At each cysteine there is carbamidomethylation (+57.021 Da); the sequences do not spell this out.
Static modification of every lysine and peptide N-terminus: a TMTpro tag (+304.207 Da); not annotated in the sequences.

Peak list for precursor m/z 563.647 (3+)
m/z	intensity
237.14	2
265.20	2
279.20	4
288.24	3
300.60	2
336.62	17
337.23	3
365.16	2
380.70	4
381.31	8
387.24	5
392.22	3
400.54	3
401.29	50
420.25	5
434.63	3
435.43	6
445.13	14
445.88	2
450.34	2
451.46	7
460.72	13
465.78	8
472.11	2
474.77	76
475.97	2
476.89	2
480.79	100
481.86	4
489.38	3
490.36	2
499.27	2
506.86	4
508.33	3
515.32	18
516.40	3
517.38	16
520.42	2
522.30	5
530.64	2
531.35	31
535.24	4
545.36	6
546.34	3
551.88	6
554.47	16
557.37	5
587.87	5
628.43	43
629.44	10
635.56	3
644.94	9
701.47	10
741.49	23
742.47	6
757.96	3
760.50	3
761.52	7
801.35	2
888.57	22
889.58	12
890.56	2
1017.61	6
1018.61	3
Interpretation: DHDEFIINLIR 0.99
PTMs: only the fixed ones | Elemental formula: C70[13C]7H122N18[15N]2O22 | Explained intensity: 60% | Bond coverage: 10 of 10 | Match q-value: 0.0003 | From protein: Cytoplasmic dynein 2 heavy chain 1 (DYNC2H1, Q8NCM8) | Location: 2184-2194 | Species: Homo sapiens
Explained peaks: {"279.20": "b2(2+)", "288.24": "y2", "336.62": "b3(2+)", "392.22": "a1", "401.29": "y3", "420.25": "b1", "445.13": "y7(2+)", "465.78": "b5-H2O(2+)", "474.77": "b5(2+)", "515.32": "y4", "516.40": "y4 M+1", "531.35": "b6(2+)", "557.37": "b2", "587.87": "b7(2+)", "628.43": "y5", "629.44": "y5 M+1", "644.94": "b8(2+)", "701.47": "b9(2+)", "741.49": "y6", "742.47": "y6 M+1", "757.96": "b10(2+)", "801.35": "b4", "888.57": "y7", "889.58": "y7 M+1", "1017.61": "y8", "1018.61": "y8 M+1"}

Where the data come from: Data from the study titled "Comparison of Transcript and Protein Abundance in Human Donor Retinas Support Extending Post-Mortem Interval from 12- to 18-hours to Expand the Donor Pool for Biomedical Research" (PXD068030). Source organism: Homo sapiens. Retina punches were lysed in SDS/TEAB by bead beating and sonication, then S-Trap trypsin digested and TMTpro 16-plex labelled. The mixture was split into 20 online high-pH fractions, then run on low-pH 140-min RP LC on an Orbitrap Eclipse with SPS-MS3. Sample details: material: retina (macular punch inferior to fovea); mixed in multiplex: post-mortem interval 12 h and 18 h, 7 donors; fraction: high pH fraction 26% acetonitrile. Cleaved with trypsin. Setup: Orbitrap Eclipse, CID. Fragments were measured at unit resolution, so match them within 0.5 m/z.